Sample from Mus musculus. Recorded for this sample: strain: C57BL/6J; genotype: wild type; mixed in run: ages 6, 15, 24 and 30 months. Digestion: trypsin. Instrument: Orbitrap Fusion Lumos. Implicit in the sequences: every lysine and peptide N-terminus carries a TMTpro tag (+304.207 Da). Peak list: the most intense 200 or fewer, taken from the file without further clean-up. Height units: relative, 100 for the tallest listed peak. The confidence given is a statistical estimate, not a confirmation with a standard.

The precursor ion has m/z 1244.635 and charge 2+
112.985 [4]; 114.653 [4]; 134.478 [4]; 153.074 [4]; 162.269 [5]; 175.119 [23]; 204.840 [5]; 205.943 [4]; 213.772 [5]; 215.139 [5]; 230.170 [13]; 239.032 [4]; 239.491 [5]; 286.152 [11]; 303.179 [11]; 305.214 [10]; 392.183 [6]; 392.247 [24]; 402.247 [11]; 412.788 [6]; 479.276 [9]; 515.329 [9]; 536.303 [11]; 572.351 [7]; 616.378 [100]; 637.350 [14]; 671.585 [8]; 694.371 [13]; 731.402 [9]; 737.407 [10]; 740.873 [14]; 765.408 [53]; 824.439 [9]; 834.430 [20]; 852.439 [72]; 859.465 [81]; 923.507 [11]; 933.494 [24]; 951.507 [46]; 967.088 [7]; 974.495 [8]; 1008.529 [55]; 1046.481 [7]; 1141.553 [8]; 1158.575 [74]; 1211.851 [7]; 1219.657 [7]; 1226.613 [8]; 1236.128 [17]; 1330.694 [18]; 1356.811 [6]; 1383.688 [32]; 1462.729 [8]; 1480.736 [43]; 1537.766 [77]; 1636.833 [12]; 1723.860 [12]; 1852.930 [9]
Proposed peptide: SSGTGASVGPPQPSDQDTLVQR
Assignment confidence: 99%
PTMs: only the fixed ones
Molecular formula: C97[13C]7H171N29[15N]2O39
Cleavages seen: 19 of 21
Taxon: Mus musculus
Order taken from the database: P11-Q12, P13-S14
Peak identities:
m/z 616.38: y5
m/z 859.47: y7
m/z 1537.77: y14
m/z 1158.58: y10
m/z 852.44: b7
m/z 1008.53: b9
m/z 765.41: b6
m/z 951.51: b8
m/z 1480.74: y13
m/z 1383.69: y12
m/z 392.25: b1
m/z 933.49: b8-H2O
m/z 175.12: y1
m/z 834.43: b7-H2O
m/z 1330.69: b12
m/z 1236.13: precursor-NH3²⁺
m/z 740.87: y13²⁺
m/z 637.35: b4
m/z 694.37: b5
m/z 1723.86: y16
m/z 1636.83: y15
m/z 303.18: y2
m/z 402.25: y3
m/z 286.15: y2-NH3
m/z 923.51: a8
m/z 536.30: b3
m/z 737.41: a6
m/z 305.21: intact tag
m/z 479.28: b2
m/z 824.44: a7
m/z 515.33: y4
m/z 731.40: y6
m/z 1462.73: y13-H2O
m/z 1141.55: y10-NH3
m/z 974.50: y8
m/z 215.14: internal-TL